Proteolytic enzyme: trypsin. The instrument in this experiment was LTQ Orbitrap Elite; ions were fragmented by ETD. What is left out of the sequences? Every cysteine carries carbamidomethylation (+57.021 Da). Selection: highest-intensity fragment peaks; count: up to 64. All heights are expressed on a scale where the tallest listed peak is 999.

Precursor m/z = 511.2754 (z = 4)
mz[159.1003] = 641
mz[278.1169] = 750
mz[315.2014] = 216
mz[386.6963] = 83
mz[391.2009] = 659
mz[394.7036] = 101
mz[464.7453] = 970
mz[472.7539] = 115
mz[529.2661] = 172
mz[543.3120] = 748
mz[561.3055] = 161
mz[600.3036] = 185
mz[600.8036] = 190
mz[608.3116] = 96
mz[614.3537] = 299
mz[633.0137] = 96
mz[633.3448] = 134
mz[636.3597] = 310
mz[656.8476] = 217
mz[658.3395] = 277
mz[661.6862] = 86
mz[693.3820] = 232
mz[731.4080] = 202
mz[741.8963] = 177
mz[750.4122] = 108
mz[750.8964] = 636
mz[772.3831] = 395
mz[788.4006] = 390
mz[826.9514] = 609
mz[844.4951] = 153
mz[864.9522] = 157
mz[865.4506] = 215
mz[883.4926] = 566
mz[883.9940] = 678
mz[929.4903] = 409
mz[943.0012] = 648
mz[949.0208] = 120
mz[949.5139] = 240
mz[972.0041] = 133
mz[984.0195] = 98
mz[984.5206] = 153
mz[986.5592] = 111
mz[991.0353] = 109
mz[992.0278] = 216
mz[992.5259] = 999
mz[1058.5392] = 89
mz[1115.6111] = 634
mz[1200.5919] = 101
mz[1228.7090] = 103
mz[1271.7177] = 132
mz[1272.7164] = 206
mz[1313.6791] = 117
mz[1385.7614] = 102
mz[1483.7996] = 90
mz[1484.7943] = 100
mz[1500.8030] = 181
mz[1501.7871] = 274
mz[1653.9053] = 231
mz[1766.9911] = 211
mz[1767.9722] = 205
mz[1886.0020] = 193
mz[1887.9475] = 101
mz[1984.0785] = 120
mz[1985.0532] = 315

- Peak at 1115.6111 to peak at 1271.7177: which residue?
  Delta = 156.1066; match: arginine (R) (residue mass 156.1011).

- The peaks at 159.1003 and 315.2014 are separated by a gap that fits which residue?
  The distance between the peaks is 156.1011, which fits the residue mass of arginine (R), 156.1011.

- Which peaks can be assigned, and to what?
  788.4006 is y7 | 159.1003 is z1 | 315.2014 is z2 | 543.3120 is z4 | 658.3395 is z5 | 772.3831 is z7 | 386.6963 is z7²⁺ | 464.7453 is z8²⁺ | 529.2661 is z9²⁺ | 600.3036 is z11²⁺ | 656.8476 is z12²⁺ | 741.8963 is z14²⁺ | 826.9514 is z16²⁺ | 883.4926 is z17²⁺ | 949.0208 is z18²⁺ | 633.0137 is z18³⁺ | 278.1169 is c2 | 391.2009 is c3 | 561.3055 is c5 | 731.4080 is c7 | 844.4951 is c8 | 1115.6111 is c11 | 1271.7177 is c12 | 636.3597 is c12²⁺ | 1385.7614 is c14 | 693.3820 is c14²⁺ | 750.8964 is c15²⁺ | 864.9522 is c17²⁺ | 943.0012 is c18²⁺ | 929.4903 is z8+H | 1058.5392 is z9+H | 1483.7996 is z14+H | 1653.9053 is z16+H | 1766.9911 is z17+H | 600.8036 is z11²⁺+i | 633.3448 is z18³⁺+i | 865.4506 is c17²⁺+i | 883.9940 is z17²⁺+i | 949.5139 is z18²⁺+i | 1272.7164 is c12+i | 1484.7943 is z14+H+i

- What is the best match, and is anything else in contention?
  EMLAVAVLAAERGGDEVRR (99%)